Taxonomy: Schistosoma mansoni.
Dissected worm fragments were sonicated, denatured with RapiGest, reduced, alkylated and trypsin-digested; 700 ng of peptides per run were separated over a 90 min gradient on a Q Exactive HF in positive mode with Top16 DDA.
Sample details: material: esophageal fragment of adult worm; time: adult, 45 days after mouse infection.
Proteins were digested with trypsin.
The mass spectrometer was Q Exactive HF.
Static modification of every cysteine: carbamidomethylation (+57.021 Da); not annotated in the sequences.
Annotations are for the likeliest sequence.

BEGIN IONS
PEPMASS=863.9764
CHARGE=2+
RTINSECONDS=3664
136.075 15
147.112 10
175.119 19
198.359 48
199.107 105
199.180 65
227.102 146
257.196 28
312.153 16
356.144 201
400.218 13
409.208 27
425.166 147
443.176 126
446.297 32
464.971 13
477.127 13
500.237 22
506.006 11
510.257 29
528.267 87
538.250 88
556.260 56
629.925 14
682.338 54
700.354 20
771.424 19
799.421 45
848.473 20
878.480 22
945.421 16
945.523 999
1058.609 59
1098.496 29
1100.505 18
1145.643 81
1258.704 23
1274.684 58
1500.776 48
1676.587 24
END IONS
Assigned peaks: 945.523 = y9; 356.144 = PEE internal; 227.102 = PE internal; 443.176 = PEES internal; 199.107 = PT internal; 1145.643 = y11; 199.180 = a2; 1058.609 = y10; 1274.684 = y12; 556.260 = PEESI internal; 1500.776 = y14; 446.297 = y4; 500.237 = PTTAE internal; 848.473 = y8; 147.112 = y1
Top hit: LLPEESIPTTAESLVK
Posterior probability: 0.99
Error: -1.0 ppm
Bond coverage: 8 of 15
Measured neutral mass: 1725.938 Da
Order not shown by the fragments: P3-E4, T9-E12, S13-V15